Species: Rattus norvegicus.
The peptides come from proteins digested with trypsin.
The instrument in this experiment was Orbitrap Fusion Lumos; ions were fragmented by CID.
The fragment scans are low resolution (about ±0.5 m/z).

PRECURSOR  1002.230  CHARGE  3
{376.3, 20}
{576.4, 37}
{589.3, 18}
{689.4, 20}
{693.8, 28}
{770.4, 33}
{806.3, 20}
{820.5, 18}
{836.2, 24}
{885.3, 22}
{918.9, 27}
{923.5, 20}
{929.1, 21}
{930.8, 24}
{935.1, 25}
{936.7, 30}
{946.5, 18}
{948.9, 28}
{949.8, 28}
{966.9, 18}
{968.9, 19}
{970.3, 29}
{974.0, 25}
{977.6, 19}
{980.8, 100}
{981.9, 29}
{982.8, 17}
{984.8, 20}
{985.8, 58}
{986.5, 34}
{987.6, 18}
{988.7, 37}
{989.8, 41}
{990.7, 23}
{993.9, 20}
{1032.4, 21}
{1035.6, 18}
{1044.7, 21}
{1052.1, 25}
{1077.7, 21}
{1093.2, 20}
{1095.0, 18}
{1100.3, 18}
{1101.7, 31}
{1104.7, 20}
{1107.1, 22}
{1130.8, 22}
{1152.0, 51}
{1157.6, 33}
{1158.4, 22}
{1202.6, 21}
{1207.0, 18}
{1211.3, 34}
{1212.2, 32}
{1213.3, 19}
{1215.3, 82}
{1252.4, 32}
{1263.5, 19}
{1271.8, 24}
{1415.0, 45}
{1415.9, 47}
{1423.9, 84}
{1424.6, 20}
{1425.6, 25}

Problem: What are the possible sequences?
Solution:
#1 [+229.1629]-SNASLTNNQNLIQSLK[+229.1629]EDLSK[+229.1629] (prob. 99%)

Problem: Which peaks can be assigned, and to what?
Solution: y(1) 376.3; y(3) 576.4; b(4) 589.3; y(8)^2 689.4; b(11)^2 693.8; y(5) 820.5; y(12)^2 923.5; y(14)^2 1044.7; y(15)^2 1101.7; y(16)^2 1152.0; b(17)^2 1157.6; b(18)^2 1215.3; y(18)^2 1252.4; b(19)^2 1271.8

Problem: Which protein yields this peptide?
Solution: Nucleoprotein TPR (Tpr, F1MA98), residues 1385 to 1405.

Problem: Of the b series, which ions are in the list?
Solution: b4, b11, b17, b18 and b19.

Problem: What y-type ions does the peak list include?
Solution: y1, y3, y5, y8, y12, y14, y15, y16 and y18.